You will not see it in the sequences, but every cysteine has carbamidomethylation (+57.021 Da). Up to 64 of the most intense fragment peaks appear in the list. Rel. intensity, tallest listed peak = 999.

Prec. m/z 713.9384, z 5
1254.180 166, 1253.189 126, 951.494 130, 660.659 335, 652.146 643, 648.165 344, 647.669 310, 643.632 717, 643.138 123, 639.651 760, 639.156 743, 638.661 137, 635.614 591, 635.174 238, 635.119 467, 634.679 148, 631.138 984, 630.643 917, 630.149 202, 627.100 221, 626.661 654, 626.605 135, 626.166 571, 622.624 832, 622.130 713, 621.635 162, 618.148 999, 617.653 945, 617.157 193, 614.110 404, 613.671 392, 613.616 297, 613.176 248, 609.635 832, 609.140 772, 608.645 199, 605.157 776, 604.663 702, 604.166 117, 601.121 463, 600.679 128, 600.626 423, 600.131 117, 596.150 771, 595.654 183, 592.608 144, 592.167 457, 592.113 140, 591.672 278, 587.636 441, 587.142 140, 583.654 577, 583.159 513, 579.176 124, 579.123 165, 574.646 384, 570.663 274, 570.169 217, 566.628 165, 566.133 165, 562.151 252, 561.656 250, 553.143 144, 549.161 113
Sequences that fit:
#1 AEPEKSEGAAEEQPEPAPAPEQEAAAPGPAAGGEAPK: tentative
Assignments:
m/z 951.494: y11

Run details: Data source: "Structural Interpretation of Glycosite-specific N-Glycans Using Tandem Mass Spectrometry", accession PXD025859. Sample conditions: organism: Mus musculus; material: brain; treatment: untreated; extract: C18 desalting, MAX then HILIC glycopeptide enrichment. Digestion: trypsin. The fragmentation method was HCD, and the measurements were made on Orbitrap Fusion Lumos.